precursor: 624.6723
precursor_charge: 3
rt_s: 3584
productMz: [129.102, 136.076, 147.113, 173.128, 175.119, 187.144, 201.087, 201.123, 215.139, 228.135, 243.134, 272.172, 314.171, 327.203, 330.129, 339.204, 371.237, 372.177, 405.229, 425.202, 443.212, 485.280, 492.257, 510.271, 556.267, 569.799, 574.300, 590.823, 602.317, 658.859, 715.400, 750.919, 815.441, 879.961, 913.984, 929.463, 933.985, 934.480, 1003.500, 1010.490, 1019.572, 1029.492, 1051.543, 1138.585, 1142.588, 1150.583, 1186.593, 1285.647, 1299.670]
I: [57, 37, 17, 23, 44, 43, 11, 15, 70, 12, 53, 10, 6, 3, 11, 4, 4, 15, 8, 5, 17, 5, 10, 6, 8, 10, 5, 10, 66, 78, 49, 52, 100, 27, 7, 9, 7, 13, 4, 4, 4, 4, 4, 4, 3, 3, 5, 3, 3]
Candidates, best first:
#1 LEEAILGSIGARQEMVR - 99%
PTMs: none | Elemental formula: C79H138N24O26S | Calculated mass: 1870.9935 Da | Precursor error: +0.8 ppm | Source protein: Dedicator of cytokinesis protein 7 (Dock7, Q8R1A4) | Observed mass: 1870.995 Da
Peak labels:
ion	m/z
int. SI-CO	173.128
y1	175.119
int. EA	201.087
int. SI	201.123
a2	215.139
b2	243.134
int. EAI	314.171
int. EEA	330.129
b3	372.177
y3	405.229
b4-H2O	425.202
b4	443.212
y11(2+)	602.317
y12(2+)	658.859
y13(2+)	715.400
y14(2+)	750.919
y15(2+)	815.441
y16(2+)	879.961
y8-NH3	929.463
y11-NH3	1186.593

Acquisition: Derived from Mus musculus. Sample conditions: material: nuclear extract; extract: GFP-trap immunoprecipitate. enzyme=trypsin. For these measurements the instrument was Q Exactive HF-X and fragmentation was done by HCD.